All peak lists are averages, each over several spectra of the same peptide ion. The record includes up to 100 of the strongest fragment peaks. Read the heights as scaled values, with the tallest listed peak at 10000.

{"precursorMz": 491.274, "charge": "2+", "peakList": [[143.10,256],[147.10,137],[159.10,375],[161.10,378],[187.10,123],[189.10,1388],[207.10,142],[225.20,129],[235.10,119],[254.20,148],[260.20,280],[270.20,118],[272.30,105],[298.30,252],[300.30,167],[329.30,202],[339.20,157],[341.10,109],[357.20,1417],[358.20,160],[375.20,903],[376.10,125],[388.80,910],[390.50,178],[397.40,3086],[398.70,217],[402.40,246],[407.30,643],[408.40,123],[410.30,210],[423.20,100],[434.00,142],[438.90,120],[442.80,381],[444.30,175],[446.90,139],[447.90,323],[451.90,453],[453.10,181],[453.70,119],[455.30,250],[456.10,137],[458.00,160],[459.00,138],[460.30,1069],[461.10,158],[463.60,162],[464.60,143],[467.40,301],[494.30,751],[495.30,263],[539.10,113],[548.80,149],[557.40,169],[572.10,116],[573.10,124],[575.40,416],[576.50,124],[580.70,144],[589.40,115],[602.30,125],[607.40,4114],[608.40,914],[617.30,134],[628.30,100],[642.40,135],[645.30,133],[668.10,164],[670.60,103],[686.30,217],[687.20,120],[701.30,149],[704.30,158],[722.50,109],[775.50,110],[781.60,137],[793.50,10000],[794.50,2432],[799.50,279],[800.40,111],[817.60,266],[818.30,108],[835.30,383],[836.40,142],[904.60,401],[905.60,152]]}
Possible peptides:
1. STWLSFLK 99%
Elemental formula: C48H72N10O12
Bond coverage: 6 of 7
From protein: Protein kes1 (kes1, O74178)
Order taken from the database: L7-K8
Assigned peaks: 159.10 = W immonium; 161.10 = a2; 189.10 = b2; 260.20 = y2; 357.20 = b3-18; 358.20 = b3-18 M+1; 375.20 = b3; 376.10 = b3 M+1; 397.40 = y6^2; 407.30 = y3; 408.40 = y3 M+1; 447.90 = y7^2; 460.30 = a4; 494.30 = y4; 495.30 = y4 M+1; 575.40 = b5; 576.50 = b5 M+1; 607.40 = y5; 608.40 = y5 M+1; 793.50 = y6; 794.50 = y6 M+1

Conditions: The sample analysed here came from Schizosaccharomyces pombe. These are CID spectra. The fragment scans are low resolution (about ±0.5 m/z).